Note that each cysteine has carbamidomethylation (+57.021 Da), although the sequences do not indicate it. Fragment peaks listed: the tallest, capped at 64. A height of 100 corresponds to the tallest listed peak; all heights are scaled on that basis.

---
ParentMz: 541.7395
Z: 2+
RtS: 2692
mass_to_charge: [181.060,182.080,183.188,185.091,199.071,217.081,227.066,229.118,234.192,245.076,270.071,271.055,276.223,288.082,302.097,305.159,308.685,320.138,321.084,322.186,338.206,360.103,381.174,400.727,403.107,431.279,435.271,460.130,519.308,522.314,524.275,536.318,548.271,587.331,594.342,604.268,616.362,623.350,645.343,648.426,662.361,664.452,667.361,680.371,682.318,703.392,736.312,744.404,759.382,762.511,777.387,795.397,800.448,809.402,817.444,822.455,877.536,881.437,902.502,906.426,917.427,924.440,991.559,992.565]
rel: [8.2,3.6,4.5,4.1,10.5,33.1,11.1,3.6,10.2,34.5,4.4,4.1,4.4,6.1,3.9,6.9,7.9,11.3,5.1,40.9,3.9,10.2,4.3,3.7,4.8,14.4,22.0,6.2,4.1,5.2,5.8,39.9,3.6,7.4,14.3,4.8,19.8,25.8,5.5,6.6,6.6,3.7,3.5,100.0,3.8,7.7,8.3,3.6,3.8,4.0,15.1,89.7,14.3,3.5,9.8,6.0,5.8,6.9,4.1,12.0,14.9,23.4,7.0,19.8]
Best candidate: [Carbamyl]-DEDGSTLFR
Assignment confidence: very strong
PTMs: carbamylation on the N-terminus
Molecular formula: C44H67N13O19
Matched intensity: 60%
Bond coverage: 7 of 8
Taxon: Homo sapiens
Fragment ions:
m/z 217.081: int(ED-28)
m/z 227.066: int(ED-18)
m/z 245.076: int(ED)
m/z 270.071: b2-18
m/z 288.082: b2
m/z 302.097: int(EDG)
m/z 305.159: y2-17
m/z 322.186: y2
m/z 403.107: b3
m/z 435.271: y3
m/z 460.130: b4
m/z 536.318: y4
m/z 623.350: y5
m/z 662.361: y6-18
m/z 680.371: y6
m/z 777.387: y7-18
m/z 795.397: y7
m/z 906.426: y8-18
m/z 924.440: y8

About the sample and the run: The sample comes from Homo sapiens. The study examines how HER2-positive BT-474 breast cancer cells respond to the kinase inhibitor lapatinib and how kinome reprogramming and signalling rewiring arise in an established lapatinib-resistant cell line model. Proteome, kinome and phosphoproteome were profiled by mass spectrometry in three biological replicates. Sample details: strain: BT-474; material: cultured breast cancer cells; extract: full proteome, hydrophilic strong anion exchange fractionation; fraction: 17. Enzymatic digestion was performed using trypsin. The spectra were recorded with HCD fragmentation.